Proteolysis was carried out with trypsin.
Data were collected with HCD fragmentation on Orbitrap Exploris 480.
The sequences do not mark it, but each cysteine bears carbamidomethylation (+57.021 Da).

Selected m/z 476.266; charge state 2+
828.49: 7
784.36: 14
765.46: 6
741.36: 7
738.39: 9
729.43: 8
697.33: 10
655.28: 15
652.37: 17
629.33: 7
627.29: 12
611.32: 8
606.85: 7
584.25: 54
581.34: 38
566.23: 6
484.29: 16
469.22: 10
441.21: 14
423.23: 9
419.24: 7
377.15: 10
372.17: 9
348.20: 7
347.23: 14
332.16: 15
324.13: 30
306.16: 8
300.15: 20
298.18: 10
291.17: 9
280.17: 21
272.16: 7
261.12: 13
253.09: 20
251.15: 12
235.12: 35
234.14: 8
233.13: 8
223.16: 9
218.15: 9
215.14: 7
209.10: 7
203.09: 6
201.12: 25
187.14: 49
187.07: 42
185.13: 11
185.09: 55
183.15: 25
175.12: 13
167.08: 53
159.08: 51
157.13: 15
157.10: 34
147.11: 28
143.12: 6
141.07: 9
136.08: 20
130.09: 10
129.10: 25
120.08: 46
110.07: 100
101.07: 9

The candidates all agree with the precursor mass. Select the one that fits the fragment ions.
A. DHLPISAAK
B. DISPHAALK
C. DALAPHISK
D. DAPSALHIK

Option C: DALAPHISK. Matched b and y ions stand at 3 for A, 1 for B, 10 for C and 3 for D.

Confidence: confident
Explained peaks: imm. H (110.07) | y1-H2O (129.10) | y1-NH3 (130.09) | y1 (147.11) | a2 (159.08) | b2 (187.07) | y2 (234.14) | a3 (272.16) | y5++ (291.17) | b3 (300.15) | y3 (347.23) | int(PHI) (348.20) | int(LAPH) (419.24) | y4 (484.29) | y5 (581.34) | y6 (652.37) | y7 (765.46)